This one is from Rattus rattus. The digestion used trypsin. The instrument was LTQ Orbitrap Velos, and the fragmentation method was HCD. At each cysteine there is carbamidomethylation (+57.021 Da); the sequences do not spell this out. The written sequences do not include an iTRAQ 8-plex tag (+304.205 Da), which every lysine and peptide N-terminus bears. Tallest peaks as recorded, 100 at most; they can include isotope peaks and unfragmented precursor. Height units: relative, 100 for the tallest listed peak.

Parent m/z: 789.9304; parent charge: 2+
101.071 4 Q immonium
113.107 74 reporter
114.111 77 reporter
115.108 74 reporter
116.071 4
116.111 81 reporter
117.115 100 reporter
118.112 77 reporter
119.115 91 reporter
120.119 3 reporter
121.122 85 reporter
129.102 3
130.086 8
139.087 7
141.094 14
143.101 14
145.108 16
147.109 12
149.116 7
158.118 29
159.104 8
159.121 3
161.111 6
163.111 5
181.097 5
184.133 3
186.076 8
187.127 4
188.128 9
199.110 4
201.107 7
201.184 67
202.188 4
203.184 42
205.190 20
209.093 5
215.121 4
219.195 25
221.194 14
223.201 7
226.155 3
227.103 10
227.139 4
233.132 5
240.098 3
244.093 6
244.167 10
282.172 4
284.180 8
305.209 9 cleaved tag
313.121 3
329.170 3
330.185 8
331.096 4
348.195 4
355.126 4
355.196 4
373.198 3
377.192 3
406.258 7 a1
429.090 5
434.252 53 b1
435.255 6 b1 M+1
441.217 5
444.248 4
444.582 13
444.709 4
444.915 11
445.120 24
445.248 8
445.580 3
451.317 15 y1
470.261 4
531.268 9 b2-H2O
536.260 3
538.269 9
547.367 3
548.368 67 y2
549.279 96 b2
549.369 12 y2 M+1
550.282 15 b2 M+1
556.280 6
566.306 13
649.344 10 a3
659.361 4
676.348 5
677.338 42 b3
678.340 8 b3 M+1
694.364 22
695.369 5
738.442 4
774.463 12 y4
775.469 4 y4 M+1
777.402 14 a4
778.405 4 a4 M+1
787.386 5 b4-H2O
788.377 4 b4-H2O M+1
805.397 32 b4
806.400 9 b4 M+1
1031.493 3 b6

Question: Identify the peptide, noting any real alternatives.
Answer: EDQQPEPK
Confidence: 0.99

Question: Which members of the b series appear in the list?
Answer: b1, b2, b3, b4 and b6.